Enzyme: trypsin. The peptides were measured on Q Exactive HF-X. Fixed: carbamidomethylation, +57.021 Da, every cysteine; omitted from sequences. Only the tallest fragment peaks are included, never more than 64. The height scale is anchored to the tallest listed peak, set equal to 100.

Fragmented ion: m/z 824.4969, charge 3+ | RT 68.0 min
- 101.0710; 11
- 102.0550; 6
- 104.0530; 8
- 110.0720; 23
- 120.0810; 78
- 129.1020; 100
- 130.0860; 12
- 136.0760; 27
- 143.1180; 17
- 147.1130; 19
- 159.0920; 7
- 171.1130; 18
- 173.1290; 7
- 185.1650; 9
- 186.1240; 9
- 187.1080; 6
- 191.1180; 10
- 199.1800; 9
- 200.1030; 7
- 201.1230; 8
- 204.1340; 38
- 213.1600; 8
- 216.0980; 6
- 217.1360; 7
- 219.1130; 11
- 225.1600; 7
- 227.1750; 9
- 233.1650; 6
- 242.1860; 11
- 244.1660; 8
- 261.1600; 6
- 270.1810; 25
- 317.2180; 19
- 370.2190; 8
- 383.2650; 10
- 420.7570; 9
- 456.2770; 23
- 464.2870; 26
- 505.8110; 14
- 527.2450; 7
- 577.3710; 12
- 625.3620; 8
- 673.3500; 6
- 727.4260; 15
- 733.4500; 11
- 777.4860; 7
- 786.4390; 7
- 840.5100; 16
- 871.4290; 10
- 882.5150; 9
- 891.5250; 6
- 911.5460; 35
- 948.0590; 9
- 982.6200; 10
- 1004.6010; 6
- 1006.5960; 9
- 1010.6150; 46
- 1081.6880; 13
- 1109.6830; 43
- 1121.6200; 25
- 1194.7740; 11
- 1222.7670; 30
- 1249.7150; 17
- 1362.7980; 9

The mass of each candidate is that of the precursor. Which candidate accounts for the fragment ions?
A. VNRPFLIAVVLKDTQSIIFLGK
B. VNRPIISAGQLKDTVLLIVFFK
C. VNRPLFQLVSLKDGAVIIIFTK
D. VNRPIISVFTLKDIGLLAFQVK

Answer A: VNRPFLIAVVLKDTQSIIFLGK. Ion types: b and y; matched: 25 for A, 2 for B, 3 for C and 3 for D.

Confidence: confident, 99%
Fragment ions:
- y1 +K, 147.1130
- y2 +G, 204.1340
- y3 +L, 317.2180
- y4 +F, 464.2870
- y5 +I, 577.3710
- y7 +SI, 777.4860
- y9 +TQ, 1006.5960
- y10 +D, 1121.6200
- y11 +K, 1249.7150
- y11(2+), 625.3620
- y12 +L, 1362.7980
- b3 +VNR, 370.2190
- b6 +PFL, 727.4260
- b7 +I, 840.5100
- b7(2+), 420.7570
- b8 +A, 911.5460
- b8(2+), 456.2770
- b9 +V, 1010.6150
- b9(2+), 505.8110
- b10 +V, 1109.6830
- b11 +L, 1222.7670
- b13(2+) +KD, 733.4500
- b16(2+) +TQS, 891.5250
- b17(2+) +I, 948.0590
- b18(2+) +I, 1004.6010
- y1-H2O, 129.1020
- y1-NH3, 130.0860
- y2-NH3, 187.1080
- b16-H2O(2+), 882.5150
- a2, 186.1240
- a9, 982.6200
- a10, 1081.6880
- a11, 1194.7740
- internal-AV-CO, 143.1180
- internal-AV, 171.1130
- internal-SI-CO, 173.1290
- internal-VL-CO, 185.1650
- internal-LI-CO, 199.1800
- internal-SI, 201.1230
- internal-VL, 213.1600
- internal-QS, 216.0980
- internal-LI, 227.1750
- internal-FL-CO, 233.1650
- internal-LK, 242.1860
- internal-FL, 261.1600
- internal-AVV, 270.1810
- internal-IAVV, 383.2650
- Imm-Q, 101.0710
- Imm-F, 120.0810